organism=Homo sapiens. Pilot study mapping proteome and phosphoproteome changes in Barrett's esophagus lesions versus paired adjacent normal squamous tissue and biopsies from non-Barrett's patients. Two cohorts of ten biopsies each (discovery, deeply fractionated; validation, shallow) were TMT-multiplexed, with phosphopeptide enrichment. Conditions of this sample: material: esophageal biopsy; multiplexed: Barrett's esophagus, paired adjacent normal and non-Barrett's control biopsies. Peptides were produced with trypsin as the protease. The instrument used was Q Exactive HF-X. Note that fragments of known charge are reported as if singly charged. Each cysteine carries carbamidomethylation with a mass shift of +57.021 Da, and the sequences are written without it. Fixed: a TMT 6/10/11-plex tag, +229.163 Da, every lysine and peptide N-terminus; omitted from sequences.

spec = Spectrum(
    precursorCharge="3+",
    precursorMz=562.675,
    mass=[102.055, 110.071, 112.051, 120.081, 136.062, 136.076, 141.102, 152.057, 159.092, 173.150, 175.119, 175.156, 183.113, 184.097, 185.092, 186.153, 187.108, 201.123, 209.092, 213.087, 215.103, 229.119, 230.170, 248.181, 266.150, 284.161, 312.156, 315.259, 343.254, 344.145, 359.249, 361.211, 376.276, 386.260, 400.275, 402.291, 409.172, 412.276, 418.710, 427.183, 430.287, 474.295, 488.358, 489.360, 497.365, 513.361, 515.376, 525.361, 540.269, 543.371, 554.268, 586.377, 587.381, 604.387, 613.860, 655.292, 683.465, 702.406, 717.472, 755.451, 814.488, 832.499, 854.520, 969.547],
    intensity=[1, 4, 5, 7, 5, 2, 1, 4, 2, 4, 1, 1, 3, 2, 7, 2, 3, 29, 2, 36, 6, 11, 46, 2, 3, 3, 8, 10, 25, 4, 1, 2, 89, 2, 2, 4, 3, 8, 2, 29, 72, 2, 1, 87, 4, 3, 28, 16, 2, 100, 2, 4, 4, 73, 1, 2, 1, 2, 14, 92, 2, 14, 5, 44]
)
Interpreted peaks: 376.28 = y1 | 489.36 = y2 | 604.39 = y3 | 717.47 = y4 | 832.50 = y5 | 343.25 = b1 | 430.29 = b2 | 543.37 = b3 | 755.45 = b5 | 854.52 = b6 | 969.55 = b7 | 359.25 = y1-NH3 | 586.38 = y3-H2O | 814.49 = y5-H2O | 412.28 = b2-H2O | 525.36 = b3-H2O | 315.26 = a1 | 402.29 = a2 | 515.38 = a3 | 183.11 = SI-H2O internal | 185.09 = PD-CO internal | 187.11 = DV-CO internal | 201.12 = SI internal | 213.09 = PD internal | 215.10 = DV internal | 229.12 = DL internal | 312.16 = PDV internal | 344.15 = DLD internal | 427.18 = PDVD internal | 540.27 = PDVDL internal | 655.29 = PDVDLD internal | 230.17 = whole tag
Assignment: ISIPDVDLDLK
Probability correct: 99%
Modified residues: only the fixed ones
Elemental formula: C71[13C]8H134N14[15N]2O23
Calculated monoisotopic mass: 1685.0017 Da
Intensity explained: 91%
Bonds covered: 9 of 10
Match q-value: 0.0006
Measured neutral mass: 1685.003 Da
Order not shown by the fragments: P4-D5